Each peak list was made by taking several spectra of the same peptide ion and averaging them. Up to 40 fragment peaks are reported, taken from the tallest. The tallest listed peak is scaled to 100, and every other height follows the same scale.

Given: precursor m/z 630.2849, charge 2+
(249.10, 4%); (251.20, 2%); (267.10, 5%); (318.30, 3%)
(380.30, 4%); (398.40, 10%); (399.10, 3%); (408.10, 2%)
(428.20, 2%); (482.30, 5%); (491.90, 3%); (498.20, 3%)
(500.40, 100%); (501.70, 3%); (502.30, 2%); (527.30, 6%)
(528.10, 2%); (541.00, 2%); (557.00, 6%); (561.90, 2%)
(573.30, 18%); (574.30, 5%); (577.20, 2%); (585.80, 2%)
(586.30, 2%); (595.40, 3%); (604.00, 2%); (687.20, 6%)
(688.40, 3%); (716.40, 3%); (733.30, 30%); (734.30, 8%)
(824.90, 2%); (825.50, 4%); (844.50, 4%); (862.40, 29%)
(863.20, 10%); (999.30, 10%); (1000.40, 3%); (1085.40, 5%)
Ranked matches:
- FLHEC(cam)PWDR (confidence 0.99)
Modified residues: carbamidomethylation on C5
Theoretical neutral mass: 1258.5553 Da
Residues the ladder does not order: P6-D8
Identified fragments:
(249.10, 4%) [unassigned]; (251.20, 2%) [unassigned]; (267.10, 5%) [unassigned]; (318.30, 3%) [unassigned]
(380.30, 4%) [b3-H2O]; (398.40, 10%) [b3]; (399.10, 3%) [unassigned]; (408.10, 2%) [unassigned]
(428.20, 2%) [unassigned]; (482.30, 5%) [unassigned]; (491.90, 3%) [unassigned]; (498.20, 3%) [unassigned]
(500.40, 100%) [y7²⁺]; (501.70, 3%) [unassigned]; (502.30, 2%) [unassigned]; (527.30, 6%) [b4]
(528.10, 2%) [unassigned]; (541.00, 2%) [unassigned]; (557.00, 6%) [y8²⁺]; (561.90, 2%) [unassigned]
(573.30, 18%) [y4]; (574.30, 5%) [y4 M+1]; (577.20, 2%) [unassigned]; (585.80, 2%) [unassigned]
(586.30, 2%) [unassigned]; (595.40, 3%) [unassigned]; (604.00, 2%) [unassigned]; (687.20, 6%) [b5]
(688.40, 3%) [unassigned]; (716.40, 3%) [unassigned]; (733.30, 30%) [y5]; (734.30, 8%) [y5 M+1]
(824.90, 2%) [unassigned]; (825.50, 4%) [unassigned]; (844.50, 4%) [unassigned]; (862.40, 29%) [y6]
(863.20, 10%) [unassigned]; (999.30, 10%) [y7]; (1000.40, 3%) [y7 M+1]; (1085.40, 5%) [b8]

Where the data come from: The sample was taken from Schizosaccharomyces pombe. Fragmentation: CID. Fragment m/z values are accurate only to about 0.5.